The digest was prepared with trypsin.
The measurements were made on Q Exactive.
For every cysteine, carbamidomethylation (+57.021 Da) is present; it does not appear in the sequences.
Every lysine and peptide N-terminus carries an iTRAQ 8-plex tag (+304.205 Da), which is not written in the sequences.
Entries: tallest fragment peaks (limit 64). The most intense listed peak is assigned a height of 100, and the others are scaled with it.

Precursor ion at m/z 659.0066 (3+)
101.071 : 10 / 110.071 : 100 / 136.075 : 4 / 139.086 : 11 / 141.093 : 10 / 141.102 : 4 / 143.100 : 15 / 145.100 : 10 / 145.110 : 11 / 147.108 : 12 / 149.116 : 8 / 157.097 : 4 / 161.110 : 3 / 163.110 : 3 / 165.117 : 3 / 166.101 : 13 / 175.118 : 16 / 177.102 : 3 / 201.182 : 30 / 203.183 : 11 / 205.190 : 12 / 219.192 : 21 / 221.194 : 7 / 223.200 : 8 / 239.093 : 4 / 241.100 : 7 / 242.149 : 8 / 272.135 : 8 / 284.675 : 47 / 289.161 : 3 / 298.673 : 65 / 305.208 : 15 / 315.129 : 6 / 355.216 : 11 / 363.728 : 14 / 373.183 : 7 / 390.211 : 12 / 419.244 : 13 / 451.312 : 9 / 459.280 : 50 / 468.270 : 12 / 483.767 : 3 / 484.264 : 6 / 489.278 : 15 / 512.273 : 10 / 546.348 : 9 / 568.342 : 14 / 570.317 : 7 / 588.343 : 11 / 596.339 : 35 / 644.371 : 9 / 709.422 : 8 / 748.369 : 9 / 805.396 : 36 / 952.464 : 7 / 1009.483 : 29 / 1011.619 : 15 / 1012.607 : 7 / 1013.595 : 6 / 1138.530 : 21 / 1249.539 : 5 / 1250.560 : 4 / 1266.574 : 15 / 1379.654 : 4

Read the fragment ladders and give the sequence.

Neutral mass 1973.998 Da (precursor m/z 659.0066, 3+).

From the C-terminus, the y series, with water plus one proton (19.018) as its origin:
y1 175.118: +156.100 = R
y2 289.161: +114.043 = N
y3 390.211: +101.050 = T
y4 489.278: +99.067 = V
y5 588.343: +99.065 = V
y6 748.369: +160.026 = C(+57.02)
y7 805.396: +57.027 = G
y8 952.464: +147.068 = F
y9 1009.483: +57.019 = G
y10 1138.530: +129.047 = E
y11 1266.574: +128.044 = Q
y12 1379.654: +113.080 = L/I
Interval from the last y ion to the full peptide (MH+): 595.35 = residues left unassigned

b series, N-terminal residue first, counted from a proton (1.007):
b2 459.280: +458.273 = a gap consistent with G + P, after taking off the terminal +304.21
b3 596.339: +137.059 = H
b4 709.422: +113.083 = L/I

Sequence with mass gaps: [458.273 Da]HLQEGFGCVVTNR. Leu and Ile weigh the same, so both are written L.

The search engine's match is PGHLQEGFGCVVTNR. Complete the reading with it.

458.273 = (+304.21)-PG (calculated 458.280)
Total: 1974.005 Da calculated, 1973.998 Da from the precursor.

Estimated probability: 0.99
Matched peaks:
101.071: imm. Q
110.071: imm. H
175.118: y1
242.149: internal-LQ
272.135: y2-NH3
289.161: y2
298.673: b3^2
315.129: internal-QEG
355.216: b4^2
373.183: y3-NH3
390.211: y3
419.244: b5^2
459.280: b2
483.767: b6^2
489.278: y4
512.273: b7^2
568.342: a3
588.343: y5
596.339: b3
709.422: b4
748.369: y6
805.396: y7
952.464: y8
1009.483: y9
1138.530: y10
1249.539: y11-NH3
1266.574: y11
1379.654: y12